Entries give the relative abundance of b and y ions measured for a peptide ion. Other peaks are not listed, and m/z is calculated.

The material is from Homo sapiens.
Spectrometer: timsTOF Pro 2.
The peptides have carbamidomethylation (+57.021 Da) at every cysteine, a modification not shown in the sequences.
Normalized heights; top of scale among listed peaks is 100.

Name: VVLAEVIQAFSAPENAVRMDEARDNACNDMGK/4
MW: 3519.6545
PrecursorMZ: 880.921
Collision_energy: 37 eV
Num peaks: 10
312.228 92 b3
335.175 96 y3
383.265 85 b4
512.308 75 b5
611.376 59 b6
724.460 100 b7
852.519 69 b8
923.556 17 b9
941.404 79 y16^2+
1180.483 89 y10

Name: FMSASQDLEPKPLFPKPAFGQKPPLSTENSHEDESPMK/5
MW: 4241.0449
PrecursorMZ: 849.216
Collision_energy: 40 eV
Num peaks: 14
279.116 48 b2
375.206 39 y3
437.185 14 b4
462.238 53 y4
530.224 75 y9^2+
591.281 54 y5
835.350 7 y7
850.875 83 y15^2+
899.402 68 y16^2+
993.014 100 b18^2+
1009.430 13 b9
1059.441 27 y9
1213.568 64 y22^2+
1603.690 8 y14

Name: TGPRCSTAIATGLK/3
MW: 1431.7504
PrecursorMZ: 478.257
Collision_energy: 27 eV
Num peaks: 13
418.266 57 y4
489.303 81 y5
511.271 98 y10^2+
572.261 64 b5
587.288 98 b12^2+
602.387 39 y6
659.293 45 b6
666.359 95 y13^2+
673.424 65 y7
760.341 62 b7
774.472 52 y8
831.378 100 b8
1015.499 55 b10

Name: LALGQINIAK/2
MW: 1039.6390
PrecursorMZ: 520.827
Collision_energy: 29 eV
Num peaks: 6
355.234 100 b4
558.361 50 y5
686.420 87 y6
743.441 62 y7
856.525 93 y8
927.562 83 y9

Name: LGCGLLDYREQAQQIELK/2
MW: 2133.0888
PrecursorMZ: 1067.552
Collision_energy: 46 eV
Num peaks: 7
389.239 53 y3
502.324 59 y4
630.382 45 y5
729.360 87 b7
829.478 100 y7
1048.524 6 b9
1177.567 57 b10

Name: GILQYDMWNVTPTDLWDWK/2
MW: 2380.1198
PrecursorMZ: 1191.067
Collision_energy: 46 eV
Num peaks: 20
284.197 40 b3
333.192 32 y2
412.255 23 b4
448.219 100 y3
575.319 49 b5
634.298 39 y4
690.346 80 b6
747.382 6 y5
821.386 36 b7
862.409 26 y6
963.457 23 y7
1007.466 23 b8
1060.510 73 y8
1121.508 13 b9
1161.557 22 y9
1220.577 41 b10
1260.626 56 y10
1321.625 20 b11
1374.669 25 y11
1560.748 9 y12

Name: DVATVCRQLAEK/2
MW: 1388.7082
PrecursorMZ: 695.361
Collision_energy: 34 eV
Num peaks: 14
276.155 60 y2
347.193 69 y3
387.187 74 b4
460.277 100 y4
588.335 57 y5
744.436 58 y6
904.467 45 y7
930.446 29 b8
1003.535 43 y8
1043.530 69 b9
1104.583 82 y9
1114.567 85 b10
1175.620 32 y10
1243.610 45 b11

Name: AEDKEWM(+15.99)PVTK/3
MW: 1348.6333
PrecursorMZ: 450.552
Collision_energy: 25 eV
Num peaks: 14
248.160 50 y2
316.114 29 b3
347.229 47 y3
444.282 60 y4
502.213 70 b8^2+
517.771 40 y8^2+
573.251 38 b5
575.284 100 y9^2+
591.317 86 y5
639.805 54 y10^2+
759.331 31 b6
777.396 34 y6
906.366 49 b7
906.439 33 y7

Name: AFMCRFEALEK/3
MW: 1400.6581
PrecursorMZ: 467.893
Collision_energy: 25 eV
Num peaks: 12
276.155 21 y2
389.239 49 y3
460.277 27 y4
526.763 40 y8^2+
589.319 35 y5
592.284 100 y9^2+
665.818 67 y10^2+
666.285 34 b5
736.388 20 y6
942.396 19 b7
1052.519 8 y8
1183.560 3 y9

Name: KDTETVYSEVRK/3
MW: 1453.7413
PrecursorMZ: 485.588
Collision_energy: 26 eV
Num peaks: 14
244.129 79 b2
288.137 74 b5^2+
303.214 36 y2
345.177 39 b3
402.282 52 y3
474.219 30 b4
531.325 48 y4
575.267 49 b5
618.357 87 y5
663.830 72 y11^2+
674.336 56 b6
781.420 100 y6
837.399 32 b7
981.536 42 y8